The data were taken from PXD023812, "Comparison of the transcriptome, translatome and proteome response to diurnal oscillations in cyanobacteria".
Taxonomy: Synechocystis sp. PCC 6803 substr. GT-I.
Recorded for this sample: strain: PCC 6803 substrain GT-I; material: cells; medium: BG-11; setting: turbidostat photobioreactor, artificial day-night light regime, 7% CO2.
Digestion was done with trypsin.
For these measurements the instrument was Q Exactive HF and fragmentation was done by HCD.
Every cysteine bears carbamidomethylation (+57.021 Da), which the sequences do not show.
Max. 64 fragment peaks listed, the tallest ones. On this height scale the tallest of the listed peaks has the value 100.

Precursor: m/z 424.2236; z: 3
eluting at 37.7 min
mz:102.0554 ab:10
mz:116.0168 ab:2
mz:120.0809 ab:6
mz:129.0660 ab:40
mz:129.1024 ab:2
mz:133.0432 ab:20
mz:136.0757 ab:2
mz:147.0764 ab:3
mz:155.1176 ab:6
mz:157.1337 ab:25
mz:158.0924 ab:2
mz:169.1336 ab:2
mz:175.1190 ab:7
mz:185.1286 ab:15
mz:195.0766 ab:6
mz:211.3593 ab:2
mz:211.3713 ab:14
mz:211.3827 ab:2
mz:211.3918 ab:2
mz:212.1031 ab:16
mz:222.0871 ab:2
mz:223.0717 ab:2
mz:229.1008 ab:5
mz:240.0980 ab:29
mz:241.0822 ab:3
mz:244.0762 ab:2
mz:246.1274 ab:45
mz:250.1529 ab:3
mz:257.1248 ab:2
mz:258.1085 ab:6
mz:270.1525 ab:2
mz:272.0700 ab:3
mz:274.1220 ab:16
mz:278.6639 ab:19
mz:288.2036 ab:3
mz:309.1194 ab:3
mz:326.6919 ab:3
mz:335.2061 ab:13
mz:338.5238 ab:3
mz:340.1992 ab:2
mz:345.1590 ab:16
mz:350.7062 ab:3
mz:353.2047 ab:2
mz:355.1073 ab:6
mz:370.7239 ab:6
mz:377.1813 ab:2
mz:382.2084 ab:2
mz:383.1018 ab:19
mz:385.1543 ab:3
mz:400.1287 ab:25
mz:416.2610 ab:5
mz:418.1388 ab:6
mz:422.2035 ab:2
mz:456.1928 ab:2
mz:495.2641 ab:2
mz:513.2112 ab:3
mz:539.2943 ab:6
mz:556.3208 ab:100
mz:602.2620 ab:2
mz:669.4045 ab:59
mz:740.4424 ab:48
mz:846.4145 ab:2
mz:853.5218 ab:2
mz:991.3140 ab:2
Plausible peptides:
1. EQCLALGT(-h2o)QLR, 90%
Calculated monoisotopic mass: 1269.6500 Da
Precursor error: -0.8 ppm
Matched intensity: 77%
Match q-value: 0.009
Protein: Photosystem I reaction center subunit II (psaD, P19569)
Protein positions: 63-73
Taxon: Synechocystis sp.
Measured neutral mass: 1269.649 Da
Stretches of unproven order: E1-Q2
Matched peaks: 102.0554 -> a1+, 133.0432 -> imm. C(cam), 157.1337 -> int LA-CO, 158.0924 -> y1-NH3+, 175.1190 -> y1+, 185.1286 -> int LA, 212.1031 -> int T(-h2o)Q, 240.0980 -> b2-H2O+, 241.0822 -> b2-NH3+, 246.1274 -> int CL-CO, 250.1529 -> y4++, 258.1085 -> b2+, 270.1525 -> y5-NH3++, 274.1220 -> int CL, 278.6639 -> y5++, 288.2036 -> y2+, 326.6919 -> y6-NH3++, 335.2061 -> y6++, 338.5238 -> y9+++, 345.1590 -> int CLA, 370.7239 -> y7++, 382.2084 -> int LGT(-h2o)Q, 400.1287 -> b3-H2O+, 416.2610 -> y3+, 418.1388 -> b3+, 513.2112 -> b4-H2O+, 539.2943 -> y5-NH3+, 556.3208 -> y5+, 602.2620 -> b5+, 669.4045 -> y6+, 740.4424 -> y7+, 853.5218 -> y8+